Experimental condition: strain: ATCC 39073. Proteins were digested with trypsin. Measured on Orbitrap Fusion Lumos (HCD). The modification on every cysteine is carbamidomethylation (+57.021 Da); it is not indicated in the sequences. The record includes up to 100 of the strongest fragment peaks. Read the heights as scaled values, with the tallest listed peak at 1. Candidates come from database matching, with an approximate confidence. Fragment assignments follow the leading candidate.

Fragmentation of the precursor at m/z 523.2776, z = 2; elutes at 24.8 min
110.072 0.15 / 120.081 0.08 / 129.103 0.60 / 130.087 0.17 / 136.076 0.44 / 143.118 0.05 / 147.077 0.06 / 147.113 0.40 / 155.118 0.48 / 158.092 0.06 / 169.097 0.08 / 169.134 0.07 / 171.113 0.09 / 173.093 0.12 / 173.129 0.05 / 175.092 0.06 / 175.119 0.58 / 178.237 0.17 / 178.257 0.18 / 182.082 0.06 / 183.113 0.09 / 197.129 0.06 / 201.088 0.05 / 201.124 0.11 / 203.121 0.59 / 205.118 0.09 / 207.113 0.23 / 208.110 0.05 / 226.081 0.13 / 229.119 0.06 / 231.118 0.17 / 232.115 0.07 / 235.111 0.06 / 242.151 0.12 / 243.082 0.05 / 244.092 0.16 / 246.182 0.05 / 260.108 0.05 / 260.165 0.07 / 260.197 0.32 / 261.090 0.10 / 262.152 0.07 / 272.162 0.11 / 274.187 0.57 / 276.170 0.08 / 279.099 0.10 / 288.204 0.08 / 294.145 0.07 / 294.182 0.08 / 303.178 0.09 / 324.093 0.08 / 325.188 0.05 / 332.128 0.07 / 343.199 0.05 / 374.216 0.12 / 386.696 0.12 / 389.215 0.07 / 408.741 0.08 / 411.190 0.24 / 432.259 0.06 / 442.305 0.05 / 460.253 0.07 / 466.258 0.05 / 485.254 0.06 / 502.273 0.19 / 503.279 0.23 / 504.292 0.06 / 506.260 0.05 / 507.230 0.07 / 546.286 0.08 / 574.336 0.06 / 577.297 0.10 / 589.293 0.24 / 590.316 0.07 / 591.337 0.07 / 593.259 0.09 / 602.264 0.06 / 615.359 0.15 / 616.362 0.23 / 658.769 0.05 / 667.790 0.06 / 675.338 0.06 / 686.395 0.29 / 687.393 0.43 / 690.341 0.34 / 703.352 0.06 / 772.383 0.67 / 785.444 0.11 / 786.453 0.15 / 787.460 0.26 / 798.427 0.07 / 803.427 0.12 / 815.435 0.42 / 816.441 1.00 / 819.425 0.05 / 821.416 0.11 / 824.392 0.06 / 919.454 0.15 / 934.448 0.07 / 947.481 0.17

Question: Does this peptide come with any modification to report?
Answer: Nope.

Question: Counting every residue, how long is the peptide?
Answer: It has 10 residues.

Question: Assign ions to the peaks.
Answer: 203.121 (a2+) | 175.119 (y1+) | 815.435 (y8+) | 686.395 (y7+) | 502.273 (y5+) | 231.118 (b2+) | 615.359 (y6+) | 374.216 (y4+) | 303.178 (y3+) | 158.092 (y1-NH3+)

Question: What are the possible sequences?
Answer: VMEAIQAGAR - confident, 99%

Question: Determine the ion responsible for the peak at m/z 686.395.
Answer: m/z: 686.395 | Ion: y7+ | Description: the last 7 residues (AIQAGAR), charge 1+